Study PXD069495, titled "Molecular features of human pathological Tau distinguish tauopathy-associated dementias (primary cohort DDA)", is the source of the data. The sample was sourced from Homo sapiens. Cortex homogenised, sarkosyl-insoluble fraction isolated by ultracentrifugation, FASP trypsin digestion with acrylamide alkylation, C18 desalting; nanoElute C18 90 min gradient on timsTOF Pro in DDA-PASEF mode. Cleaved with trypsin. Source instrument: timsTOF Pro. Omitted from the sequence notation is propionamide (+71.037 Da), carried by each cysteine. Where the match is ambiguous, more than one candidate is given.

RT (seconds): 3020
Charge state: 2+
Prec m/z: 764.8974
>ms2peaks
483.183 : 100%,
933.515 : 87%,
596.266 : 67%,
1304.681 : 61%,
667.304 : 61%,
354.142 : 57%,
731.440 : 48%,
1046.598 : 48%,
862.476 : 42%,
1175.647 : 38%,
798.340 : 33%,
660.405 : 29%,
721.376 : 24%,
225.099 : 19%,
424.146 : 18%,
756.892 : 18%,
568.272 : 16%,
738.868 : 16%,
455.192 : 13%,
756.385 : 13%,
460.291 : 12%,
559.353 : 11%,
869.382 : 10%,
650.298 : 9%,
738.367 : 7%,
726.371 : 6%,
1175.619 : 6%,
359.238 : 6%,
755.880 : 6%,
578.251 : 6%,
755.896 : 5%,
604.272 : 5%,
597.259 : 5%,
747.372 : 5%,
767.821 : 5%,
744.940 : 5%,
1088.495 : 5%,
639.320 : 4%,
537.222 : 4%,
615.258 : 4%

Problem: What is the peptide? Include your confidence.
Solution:
1. SHEEIAMATVTALR (prob. 0.99)

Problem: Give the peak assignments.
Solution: b2 = 225.10; b3 = 354.14; y3 = 359.24; y4 = 460.29; b4 = 483.18; y5 = 559.35; a5 = 568.27; b5-H2O = 578.25; b5 = 596.27; y6 = 660.41; b6 = 667.30; y13++ = 721.38; y7 = 731.44; p-H2O++ = 755.88; p-NH3++ = 756.39; p-NH3++ isotope = 756.89; b7 = 798.34; y8 = 862.48; b8 = 869.38; y9 = 933.52; y10 = 1046.60; y11 = 1175.65; y12 = 1304.68